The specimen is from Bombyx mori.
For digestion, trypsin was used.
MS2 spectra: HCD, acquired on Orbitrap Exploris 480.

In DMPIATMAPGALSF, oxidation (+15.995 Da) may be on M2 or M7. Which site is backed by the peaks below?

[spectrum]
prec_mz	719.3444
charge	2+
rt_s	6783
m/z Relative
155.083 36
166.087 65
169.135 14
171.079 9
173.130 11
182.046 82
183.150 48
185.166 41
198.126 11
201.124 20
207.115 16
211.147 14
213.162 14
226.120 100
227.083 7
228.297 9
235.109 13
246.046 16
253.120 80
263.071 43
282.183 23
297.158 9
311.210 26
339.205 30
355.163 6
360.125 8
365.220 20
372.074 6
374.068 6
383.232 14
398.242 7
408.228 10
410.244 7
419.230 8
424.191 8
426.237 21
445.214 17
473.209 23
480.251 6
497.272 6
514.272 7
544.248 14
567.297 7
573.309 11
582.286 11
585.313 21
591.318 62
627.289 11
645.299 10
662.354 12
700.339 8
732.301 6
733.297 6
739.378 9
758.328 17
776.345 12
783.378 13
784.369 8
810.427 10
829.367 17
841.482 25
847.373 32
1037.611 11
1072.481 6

A fit to b2 at 263.071, b4 at 473.209 and b5 at 544.248 is obtained with M2 and not with M7. The modification is located at M2, i.e. DM[Oxidation]PIATMAPGALSF.

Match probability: 0.99
Fragment matches: 166.087: y1 +F; 253.120: y2 +S; 591.318: y6; 662.354: y7 +A; 263.071: b2 +DM[Oxidation]; 360.125: b3 +P; 473.209: b4 +I; 544.248: b5 +A; 645.299: b6 +T; 847.373: b8 +MA; 1072.481: b11 +PGA; 235.109: y2-H2O; 419.230: y4-H2O; 573.309: y6-H2O; 480.251: b5-CH4SO; 627.289: b6-H2O; 758.328: b7-H2O; 783.378: b8-CH4SO; 829.367: b8-H2O; 445.214: a4; 226.120: internal-APG; 282.183: internal-PIA; 297.158: internal-APGA; 339.205: internal-PGAL; 383.232: internal-PIAT; 426.237: internal-PGALS; 514.272: internal-PIATM; 585.313: internal-PIATMA